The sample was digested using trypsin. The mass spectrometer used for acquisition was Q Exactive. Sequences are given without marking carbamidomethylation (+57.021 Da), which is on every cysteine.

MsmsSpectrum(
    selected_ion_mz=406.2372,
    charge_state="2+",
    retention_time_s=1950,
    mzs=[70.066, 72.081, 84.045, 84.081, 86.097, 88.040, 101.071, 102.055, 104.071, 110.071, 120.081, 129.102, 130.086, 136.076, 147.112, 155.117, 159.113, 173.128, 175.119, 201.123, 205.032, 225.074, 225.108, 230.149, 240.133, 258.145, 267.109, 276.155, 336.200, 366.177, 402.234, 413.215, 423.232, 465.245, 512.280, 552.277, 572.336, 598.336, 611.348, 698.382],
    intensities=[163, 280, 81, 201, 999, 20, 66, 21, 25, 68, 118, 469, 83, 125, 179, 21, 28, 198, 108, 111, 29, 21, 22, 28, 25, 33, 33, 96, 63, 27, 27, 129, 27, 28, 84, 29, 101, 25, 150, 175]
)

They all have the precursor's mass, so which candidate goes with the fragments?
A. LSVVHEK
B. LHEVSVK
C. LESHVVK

The answer is A, LSVVHEK. Matched b and y ion counts: 7 for A, 3 for B and 2 for C.

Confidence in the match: 0.99
Fragment assignments: 72.081 immonium V, 84.045 immonium E-H2O, 84.081 immonium K-NH3, 86.097 immonium L/I, 102.055 immonium E, 110.071 immonium H, 129.102 y1-H2O, 130.086 y1-NH3, 147.112 y1, 173.128 a2, 201.123 b2, 258.145 y2-H2O, 267.109 internal HE, 276.155 y2, 336.200 internal VVH, 366.177 internal VHE, 413.215 y3, 423.232 internal SVVH, 465.245 internal VVHE, 512.280 y4, 611.348 y5, 698.382 y6